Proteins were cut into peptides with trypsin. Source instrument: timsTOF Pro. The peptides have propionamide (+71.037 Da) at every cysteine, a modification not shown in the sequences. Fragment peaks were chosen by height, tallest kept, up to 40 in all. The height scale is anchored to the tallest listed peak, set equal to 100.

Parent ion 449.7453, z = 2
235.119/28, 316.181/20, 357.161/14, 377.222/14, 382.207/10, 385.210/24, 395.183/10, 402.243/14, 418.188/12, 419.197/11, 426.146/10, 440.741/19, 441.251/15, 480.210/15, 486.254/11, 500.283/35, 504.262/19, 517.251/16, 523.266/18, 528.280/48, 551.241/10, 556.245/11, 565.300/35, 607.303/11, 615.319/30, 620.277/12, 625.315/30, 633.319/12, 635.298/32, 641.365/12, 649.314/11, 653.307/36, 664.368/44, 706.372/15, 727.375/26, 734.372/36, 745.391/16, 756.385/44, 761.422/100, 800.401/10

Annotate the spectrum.
y3+ +MVK at 377.222; y5+ +ST at 565.300; y6+ +V at 664.368; y7+ +P at 761.422; b2+ +HP at 235.119; b6+ at 653.307; b5-H2O+ at 504.262; b6-H2O+ at 635.298; b7-H2O+ at 734.372; a6+ at 625.315; precursor-H2O++ at 440.741; internal PVST at 385.210; internal VSTM at 419.197; internal PVSTMV at 615.319

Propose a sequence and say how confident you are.
* HPVSTMVK - 99%

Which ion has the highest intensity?
m/z 761.422 is due to y7+, that is, the last 7 residues (PVSTMVK), charge 1+.

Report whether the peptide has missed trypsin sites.
None present.